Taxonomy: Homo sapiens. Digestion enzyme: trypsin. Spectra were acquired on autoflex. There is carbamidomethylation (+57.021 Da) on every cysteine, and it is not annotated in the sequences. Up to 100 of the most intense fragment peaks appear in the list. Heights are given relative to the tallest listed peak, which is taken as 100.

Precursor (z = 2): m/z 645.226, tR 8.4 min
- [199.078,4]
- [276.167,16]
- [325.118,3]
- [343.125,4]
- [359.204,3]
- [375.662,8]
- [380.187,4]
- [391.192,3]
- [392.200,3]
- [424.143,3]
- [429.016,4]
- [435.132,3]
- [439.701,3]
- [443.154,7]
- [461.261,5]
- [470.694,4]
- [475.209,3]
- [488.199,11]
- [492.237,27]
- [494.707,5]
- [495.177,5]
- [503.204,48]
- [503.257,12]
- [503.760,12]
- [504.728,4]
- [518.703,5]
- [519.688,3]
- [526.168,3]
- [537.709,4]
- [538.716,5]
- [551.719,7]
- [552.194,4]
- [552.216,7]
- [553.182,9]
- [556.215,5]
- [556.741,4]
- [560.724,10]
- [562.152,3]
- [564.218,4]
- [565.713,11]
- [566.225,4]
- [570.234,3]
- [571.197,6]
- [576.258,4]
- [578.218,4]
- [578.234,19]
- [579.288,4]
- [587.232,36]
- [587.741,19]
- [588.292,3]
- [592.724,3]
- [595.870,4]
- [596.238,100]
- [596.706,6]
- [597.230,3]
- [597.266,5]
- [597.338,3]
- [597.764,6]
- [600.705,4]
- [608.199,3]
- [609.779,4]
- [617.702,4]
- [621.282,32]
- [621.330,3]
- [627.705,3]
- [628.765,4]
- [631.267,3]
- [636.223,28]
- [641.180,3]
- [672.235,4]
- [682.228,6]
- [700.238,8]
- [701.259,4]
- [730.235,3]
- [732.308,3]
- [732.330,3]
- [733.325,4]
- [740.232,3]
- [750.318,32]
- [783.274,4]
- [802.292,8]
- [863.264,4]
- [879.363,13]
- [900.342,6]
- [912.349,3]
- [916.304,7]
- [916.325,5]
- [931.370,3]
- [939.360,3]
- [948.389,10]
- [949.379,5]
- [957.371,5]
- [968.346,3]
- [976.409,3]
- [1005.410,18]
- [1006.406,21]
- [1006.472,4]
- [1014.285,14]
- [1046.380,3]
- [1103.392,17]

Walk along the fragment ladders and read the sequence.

A neutral mass of 1288.437 Da follows from the precursor at m/z 645.226 with charge 2+.

y series, reading in from the C-terminus, initial value water plus a proton (19.018):
y2 276.167: +257.149 = a gap that fits E + K, or R + T (order open)
y3 391.192: +115.025 = D
y4 492.237: +101.045 = T
y5 621.282: +129.045 = E
y6 750.318: +129.036 = E
y7 879.363: +129.045 = E
y8 1046.380: +167.017 = S(+79.97)
y9 1103.392: +57.012 = G
Final y -> MH+: 186.05 = a gap that fits A + D, or E + G (order open)

The steps fix {186.05}GS[Phospho]EEETD{257.149}, where a mass stands for residues that they leave open.

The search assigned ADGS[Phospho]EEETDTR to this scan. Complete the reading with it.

The gap of 186.05 is AD, calculated 186.064.
The gap of 257.149 is TR, calculated 257.149.
Whole peptide: calculated 1288.446 Da, measured 1288.437.

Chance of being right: 0.99
Marked peaks: y2 276.167, y6++ 375.662, y3 391.192, y4-NH3 475.209, y4 492.237, y9-H3PO4++ 503.204, y9++ 552.194, y10-H3PO4++ 560.724, b6-H3PO4 571.197, precursor-H3PO4++ 596.238, y10-H2O++ 600.705, y5 621.282, precursor-H2O++ 636.223, b7-H3PO4 700.238, y6-H2O 732.308, y6 750.318, y7 879.363, b9-H3PO4 916.325, y8-H3PO4 948.389, y9-H3PO4 1005.410, y9-H3PO4 iso1 1006.406, b9 1014.285, y8 1046.380, y9 1103.392